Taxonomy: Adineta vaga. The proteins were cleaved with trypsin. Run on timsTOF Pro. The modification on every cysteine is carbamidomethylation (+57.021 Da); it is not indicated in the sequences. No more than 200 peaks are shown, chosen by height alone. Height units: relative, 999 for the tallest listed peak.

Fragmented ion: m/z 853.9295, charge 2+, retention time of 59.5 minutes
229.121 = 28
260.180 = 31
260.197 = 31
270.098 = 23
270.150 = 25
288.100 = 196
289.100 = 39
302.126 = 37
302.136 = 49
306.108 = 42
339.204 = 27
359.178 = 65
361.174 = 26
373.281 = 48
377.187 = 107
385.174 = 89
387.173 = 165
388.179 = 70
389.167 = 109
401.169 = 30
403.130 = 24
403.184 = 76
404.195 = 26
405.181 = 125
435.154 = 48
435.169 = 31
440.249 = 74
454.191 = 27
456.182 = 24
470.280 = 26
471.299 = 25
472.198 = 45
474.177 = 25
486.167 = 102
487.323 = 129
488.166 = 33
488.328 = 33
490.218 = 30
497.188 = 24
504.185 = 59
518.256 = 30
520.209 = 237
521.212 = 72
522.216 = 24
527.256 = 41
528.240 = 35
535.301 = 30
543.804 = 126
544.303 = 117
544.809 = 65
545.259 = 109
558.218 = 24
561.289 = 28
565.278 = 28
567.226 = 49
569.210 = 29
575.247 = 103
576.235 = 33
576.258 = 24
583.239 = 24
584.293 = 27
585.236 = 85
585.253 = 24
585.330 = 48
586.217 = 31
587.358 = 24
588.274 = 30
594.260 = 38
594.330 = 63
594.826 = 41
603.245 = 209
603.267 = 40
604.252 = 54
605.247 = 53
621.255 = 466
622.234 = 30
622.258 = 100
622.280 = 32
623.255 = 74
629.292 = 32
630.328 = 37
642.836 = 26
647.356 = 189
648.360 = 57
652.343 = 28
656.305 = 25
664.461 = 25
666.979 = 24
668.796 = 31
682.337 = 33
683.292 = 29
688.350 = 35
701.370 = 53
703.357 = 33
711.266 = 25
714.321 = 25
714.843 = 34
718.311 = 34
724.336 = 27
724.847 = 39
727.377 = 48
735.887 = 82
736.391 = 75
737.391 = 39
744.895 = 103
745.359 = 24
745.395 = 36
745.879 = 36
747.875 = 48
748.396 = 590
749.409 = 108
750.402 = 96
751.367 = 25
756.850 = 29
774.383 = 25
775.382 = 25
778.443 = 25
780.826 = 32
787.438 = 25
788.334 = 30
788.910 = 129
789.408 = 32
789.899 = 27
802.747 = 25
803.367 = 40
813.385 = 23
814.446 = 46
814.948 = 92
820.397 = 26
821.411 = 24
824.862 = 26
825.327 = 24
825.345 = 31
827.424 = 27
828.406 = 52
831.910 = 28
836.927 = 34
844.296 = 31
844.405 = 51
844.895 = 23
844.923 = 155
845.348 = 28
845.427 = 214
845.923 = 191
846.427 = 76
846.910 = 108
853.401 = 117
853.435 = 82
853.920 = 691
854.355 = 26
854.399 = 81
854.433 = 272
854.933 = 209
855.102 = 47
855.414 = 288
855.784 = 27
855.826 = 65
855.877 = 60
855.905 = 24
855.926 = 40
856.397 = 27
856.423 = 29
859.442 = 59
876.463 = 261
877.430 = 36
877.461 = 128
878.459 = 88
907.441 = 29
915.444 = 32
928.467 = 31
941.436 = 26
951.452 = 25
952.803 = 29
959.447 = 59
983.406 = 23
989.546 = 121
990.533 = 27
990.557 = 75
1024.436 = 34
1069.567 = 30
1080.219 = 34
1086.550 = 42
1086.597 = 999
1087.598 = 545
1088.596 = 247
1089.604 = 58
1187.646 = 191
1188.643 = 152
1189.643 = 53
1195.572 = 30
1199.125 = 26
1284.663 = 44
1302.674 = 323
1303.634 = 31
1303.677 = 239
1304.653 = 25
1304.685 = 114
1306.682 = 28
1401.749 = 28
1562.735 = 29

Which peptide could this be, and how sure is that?
MSSVDTPLQTCNLLK [99%]

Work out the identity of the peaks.
  260.197 y_2
  373.281 y_3
  487.323 y_4
  647.356 y_5
  748.396 y_6
  876.463 y_7
  989.546 y_8
  1086.597 y_9
  543.804 y_9^2
  1187.646 y_10
  594.330 y_10^2
  1302.674 y_11
  1401.749 y_12
  701.370 y_12^2
  744.895 y_13^2
  306.108 b_3
  405.181 b_4
  520.209 b_5
  621.255 b_6
  718.311 b_7
  959.447 b_9
  630.328 y_5-NH3
  859.442 y_7-NH3
  1069.567 y_9-NH3
  1284.663 y_11-H2O
  642.836 y_11-H2O^2
  735.887 y_13-H2O^2
  288.100 b_3-H2O
  387.173 b_4-H2O
  603.245 b_6-H2O
  813.385 b_8-H2O
  941.436 b_9-H2O
  377.187 a_4
  844.923 precursor-H2O^2
  302.136 internal SVD
  339.204 internal PLQ
  389.167 internal SSVD
  403.184 internal SVDT
  440.249 internal TPLQ
  504.185 internal QTCN
  714.321 internal PLQTCN
  388.179 b_4-H2O 13C
  488.328 y_4 13C
  521.212 b_5 13C
  522.216 b_5 13C2
  544.303 y_9^2 13C
  544.809 y_9^2 13C2
  604.252 b_6-H2O 13C
  622.258 b_6 13C
  648.360 y_5 13C
  736.391 y_13-H2O^2 13C
  745.395 y_13^2 13C
  845.427 precursor-H2O^2 13C
  845.923 precursor-H2O^2 13C2
  846.427 precursor-H2O^2 13C3
  877.461 y_7 13C
  878.459 y_7 13C2
  990.557 y_8 13C
  1087.598 y_9 13C
  1088.596 y_9 13C2
  1089.604 y_9 13C3
  1188.643 y_10 13C
  1189.643 y_10 13C2
  1303.677 y_11 13C
  1304.685 y_11 13C2

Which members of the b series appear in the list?
b3, b4, b5, b6, b7 and b9.

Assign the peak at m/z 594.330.
That peak, m/z 594.330, is y_10^2: the last 10 residues (TPLQTCNLLK), charge 2+.

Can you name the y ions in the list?
y2, y3, y4, y5, y6, y7, y8, y9, y10, y11, y12 and y13.